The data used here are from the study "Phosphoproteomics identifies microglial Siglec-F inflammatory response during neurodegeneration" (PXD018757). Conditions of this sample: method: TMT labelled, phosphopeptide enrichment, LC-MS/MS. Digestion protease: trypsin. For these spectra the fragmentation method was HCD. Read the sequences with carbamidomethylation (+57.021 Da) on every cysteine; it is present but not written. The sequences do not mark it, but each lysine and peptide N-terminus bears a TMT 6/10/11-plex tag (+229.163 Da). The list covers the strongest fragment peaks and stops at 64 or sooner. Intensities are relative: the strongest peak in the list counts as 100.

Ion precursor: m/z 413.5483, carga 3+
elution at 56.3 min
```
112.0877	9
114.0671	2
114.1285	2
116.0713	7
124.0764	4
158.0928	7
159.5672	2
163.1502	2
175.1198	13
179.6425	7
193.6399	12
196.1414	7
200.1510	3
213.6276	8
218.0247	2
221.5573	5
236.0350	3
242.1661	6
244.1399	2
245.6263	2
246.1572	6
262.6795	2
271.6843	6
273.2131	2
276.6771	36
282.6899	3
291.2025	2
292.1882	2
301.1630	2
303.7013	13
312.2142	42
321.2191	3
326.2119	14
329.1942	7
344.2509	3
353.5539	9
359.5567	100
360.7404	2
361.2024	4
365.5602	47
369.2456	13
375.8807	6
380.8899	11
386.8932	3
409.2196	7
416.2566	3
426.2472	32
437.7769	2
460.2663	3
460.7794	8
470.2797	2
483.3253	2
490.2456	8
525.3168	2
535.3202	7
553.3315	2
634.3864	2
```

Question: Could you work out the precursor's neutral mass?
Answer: Neutral mass = 3 × (m/z − 1.00728) = 1237.623 Da.

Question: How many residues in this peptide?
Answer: 8 residues long.

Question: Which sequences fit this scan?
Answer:
- RPS[Phospho]VPM[Oxidation]AR: confident

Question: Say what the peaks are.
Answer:
112.09  imm(R-NH3)
158.09  y1-NH3+
175.12  y1+
193.64  b1++
213.63  y4-CH4SO++
242.17  b2++
245.63  y4++
246.16  y2+
276.68  b3-H3PO4++
326.21  b4-H3PO4++
329.19  y3-CH4SO+
380.89  precursor-H3PO4+++
426.25  y4-CH4SO+
483.33  b2+
490.25  y4+
525.32  y5-CH4SO+

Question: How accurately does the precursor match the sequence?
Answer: Computed m/z 413.5475, giving +2.0 ppm error.